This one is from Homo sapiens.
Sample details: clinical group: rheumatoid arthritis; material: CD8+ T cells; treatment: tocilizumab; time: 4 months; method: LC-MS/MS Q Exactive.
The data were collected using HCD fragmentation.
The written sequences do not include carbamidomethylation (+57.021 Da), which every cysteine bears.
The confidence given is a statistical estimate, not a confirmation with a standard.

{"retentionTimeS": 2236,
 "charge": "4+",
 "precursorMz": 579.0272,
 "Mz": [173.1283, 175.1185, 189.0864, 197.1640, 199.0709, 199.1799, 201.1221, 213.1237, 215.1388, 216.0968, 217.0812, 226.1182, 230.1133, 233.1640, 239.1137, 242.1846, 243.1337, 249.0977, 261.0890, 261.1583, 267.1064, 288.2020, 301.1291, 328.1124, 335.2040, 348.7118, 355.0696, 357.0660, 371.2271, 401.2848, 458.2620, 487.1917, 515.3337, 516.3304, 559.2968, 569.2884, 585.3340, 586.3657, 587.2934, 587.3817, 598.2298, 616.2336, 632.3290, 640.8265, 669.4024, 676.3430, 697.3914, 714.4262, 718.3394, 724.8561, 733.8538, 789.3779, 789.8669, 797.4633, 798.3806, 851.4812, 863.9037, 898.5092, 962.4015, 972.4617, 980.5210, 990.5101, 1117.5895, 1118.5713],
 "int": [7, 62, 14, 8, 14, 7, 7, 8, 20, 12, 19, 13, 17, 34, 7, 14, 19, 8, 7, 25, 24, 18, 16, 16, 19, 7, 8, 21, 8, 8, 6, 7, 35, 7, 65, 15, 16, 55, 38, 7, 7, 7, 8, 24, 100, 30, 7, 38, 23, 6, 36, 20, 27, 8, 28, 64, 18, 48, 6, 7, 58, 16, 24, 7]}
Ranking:
1) KLESEMEDAYHEHQANLLR | 99%
Mods: none
Elemental formula: C98H153N29O34S
Error: -2.5 ppm
Backbone bonds with an ion: 17 of 18
Observed mass: 2312.080 Da
Fragment annotation: y1 at 175.12; internal-ES-CO at 189.09; internal-ES-H2O at 199.07; internal-LE-CO at 215.14; internal-ES at 217.08; internal-HE-CO at 239.11; b2 at 242.18; internal-LE at 243.13; internal-HE-H2O at 249.10; internal-EM at 261.09; internal-HE at 267.11; y2 at 288.20; internal-YH at 301.13; b3 at 371.23; y3 at 401.28; b4 at 458.26; internal-DAYH at 487.19; y4 at 515.33; y9 2+ at 559.30; b5-H2O at 569.29; y5 at 586.37; b5 at 587.29; y10 2+ at 640.83; y11 2+ at 676.34; y6-NH3 at 697.39; y6 at 714.43; b6 at 718.34; y12-H2O 2+ at 724.86; y12 2+ at 733.85; y13-H2O 2+ at 789.38; y13-NH3 2+ at 789.87; y13 2+ at 798.38; y7 at 851.48; y14 2+ at 863.90; b8 at 962.40; y8 at 980.52; y9 at 1117.59